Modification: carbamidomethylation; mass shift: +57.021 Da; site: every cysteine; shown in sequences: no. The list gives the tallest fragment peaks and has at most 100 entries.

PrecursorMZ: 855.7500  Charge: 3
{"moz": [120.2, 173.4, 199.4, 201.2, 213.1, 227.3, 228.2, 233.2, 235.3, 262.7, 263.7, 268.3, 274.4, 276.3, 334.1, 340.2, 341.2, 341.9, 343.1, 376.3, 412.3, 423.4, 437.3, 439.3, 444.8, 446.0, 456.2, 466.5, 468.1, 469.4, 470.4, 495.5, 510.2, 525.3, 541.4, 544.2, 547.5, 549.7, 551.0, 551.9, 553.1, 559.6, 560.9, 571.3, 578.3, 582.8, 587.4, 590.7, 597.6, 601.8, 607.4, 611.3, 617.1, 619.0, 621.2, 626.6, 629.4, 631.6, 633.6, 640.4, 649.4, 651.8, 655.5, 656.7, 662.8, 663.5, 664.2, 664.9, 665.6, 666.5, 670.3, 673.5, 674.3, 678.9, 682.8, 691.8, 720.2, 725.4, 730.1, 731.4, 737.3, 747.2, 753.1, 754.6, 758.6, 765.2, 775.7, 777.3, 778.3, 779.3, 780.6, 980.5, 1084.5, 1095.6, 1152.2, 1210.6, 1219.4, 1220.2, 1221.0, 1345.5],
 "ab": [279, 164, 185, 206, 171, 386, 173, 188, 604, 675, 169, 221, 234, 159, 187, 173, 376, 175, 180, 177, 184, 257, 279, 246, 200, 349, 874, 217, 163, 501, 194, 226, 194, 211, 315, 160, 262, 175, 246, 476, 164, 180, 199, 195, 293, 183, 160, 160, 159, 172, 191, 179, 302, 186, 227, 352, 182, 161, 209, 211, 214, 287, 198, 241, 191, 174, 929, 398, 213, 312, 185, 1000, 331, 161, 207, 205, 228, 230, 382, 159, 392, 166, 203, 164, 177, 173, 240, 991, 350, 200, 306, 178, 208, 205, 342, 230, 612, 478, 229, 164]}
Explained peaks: y4^2+ 276.3, y4 551.0, y5 664.2, y11^2+ 673.5, y12^2+ 730.1, y6 777.3, y6 isotope 778.3, b13^2+ 780.6, b19^2+ 1152.2, b10 1219.4, b10 isotope 1220.2, y11 1345.5
Match: DFLSCRPTEIPENDILLCESR as its M+1 isotope
Confidence: weak, 40%
Neutral mass: 2564.228 Da (M+1 peak)

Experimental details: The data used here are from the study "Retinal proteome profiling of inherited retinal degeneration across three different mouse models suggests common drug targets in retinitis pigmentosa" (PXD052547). organism=Mus musculus. Sample details: material: retina; genotype: RhoP23H/WT heterozygous; health: retinitis pigmentosa model (autosomal dominant). The protein sample was treated with trypsin for digestion. For these measurements the instrument was Orbitrap Fusion Lumos and fragmentation was done by HCD. Fragments were measured at unit resolution, so match them within 0.5 m/z.